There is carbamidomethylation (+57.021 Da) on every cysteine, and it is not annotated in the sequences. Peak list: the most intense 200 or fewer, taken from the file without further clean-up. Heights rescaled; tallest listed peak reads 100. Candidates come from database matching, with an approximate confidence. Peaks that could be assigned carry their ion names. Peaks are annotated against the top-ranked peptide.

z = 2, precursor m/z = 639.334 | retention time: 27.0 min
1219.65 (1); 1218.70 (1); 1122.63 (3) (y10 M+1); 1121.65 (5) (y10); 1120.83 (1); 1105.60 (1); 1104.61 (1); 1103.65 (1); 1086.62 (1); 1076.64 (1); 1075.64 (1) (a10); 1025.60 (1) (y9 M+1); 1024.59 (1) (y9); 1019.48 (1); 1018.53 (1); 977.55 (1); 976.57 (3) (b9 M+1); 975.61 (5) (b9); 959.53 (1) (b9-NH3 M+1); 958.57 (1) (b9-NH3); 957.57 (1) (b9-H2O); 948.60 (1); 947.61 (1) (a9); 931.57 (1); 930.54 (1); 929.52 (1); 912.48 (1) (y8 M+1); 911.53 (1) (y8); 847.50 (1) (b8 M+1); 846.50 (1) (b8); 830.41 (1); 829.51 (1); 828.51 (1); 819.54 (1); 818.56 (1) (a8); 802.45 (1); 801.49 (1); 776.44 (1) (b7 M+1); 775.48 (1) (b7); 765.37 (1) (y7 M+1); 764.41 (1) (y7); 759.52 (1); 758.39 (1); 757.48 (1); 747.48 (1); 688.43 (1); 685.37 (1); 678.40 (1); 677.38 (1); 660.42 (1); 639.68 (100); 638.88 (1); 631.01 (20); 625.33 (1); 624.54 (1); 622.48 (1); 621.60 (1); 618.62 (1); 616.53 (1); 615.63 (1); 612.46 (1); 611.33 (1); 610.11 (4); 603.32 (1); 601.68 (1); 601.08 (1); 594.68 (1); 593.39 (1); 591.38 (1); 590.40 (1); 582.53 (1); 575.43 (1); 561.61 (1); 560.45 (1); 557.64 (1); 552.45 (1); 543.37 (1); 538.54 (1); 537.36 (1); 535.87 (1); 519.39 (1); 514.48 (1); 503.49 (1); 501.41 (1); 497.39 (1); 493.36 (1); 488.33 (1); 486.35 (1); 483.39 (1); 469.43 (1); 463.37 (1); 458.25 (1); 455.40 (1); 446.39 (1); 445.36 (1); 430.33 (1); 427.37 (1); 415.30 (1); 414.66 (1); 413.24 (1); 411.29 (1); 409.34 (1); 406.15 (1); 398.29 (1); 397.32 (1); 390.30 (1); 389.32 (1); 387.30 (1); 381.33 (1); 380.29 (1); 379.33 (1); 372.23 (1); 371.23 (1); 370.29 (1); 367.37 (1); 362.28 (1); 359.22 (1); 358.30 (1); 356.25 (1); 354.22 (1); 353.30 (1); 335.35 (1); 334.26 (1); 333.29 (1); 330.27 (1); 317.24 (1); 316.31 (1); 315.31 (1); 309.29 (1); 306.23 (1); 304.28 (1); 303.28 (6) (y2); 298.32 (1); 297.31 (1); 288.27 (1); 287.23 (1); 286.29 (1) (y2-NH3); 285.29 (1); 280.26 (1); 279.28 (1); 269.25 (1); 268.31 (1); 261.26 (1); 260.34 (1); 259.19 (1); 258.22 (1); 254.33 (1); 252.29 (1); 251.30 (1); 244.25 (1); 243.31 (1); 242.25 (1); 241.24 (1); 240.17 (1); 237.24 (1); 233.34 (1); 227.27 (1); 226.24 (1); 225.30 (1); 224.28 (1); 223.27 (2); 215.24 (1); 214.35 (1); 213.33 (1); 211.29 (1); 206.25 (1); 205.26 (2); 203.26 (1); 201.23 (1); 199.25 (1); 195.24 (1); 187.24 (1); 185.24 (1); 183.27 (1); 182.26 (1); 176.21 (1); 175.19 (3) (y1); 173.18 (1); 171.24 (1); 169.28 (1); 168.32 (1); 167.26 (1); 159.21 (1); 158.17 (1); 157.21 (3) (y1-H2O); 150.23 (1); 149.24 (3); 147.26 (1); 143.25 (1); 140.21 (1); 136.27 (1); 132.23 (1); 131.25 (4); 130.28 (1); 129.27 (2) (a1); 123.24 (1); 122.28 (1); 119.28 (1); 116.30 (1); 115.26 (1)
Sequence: RPIFSSSAEQR, firm
PTMs: none
Theoretical neutral mass: 1276.6524 Da
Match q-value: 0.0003
Protein: Uncharacterized protein (30M24.380, Q586P5)
Protein's organism: Trypanosoma brucei

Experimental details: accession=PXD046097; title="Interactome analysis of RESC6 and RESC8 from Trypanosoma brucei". Material from Trypanosoma brucei was analysed. The digest was prepared with trypsin. Peptides were fragmented with HCD and the spectra were recorded on Orbitrap Fusion Lumos. Expect fragment mass errors of up to 0.5 m/z.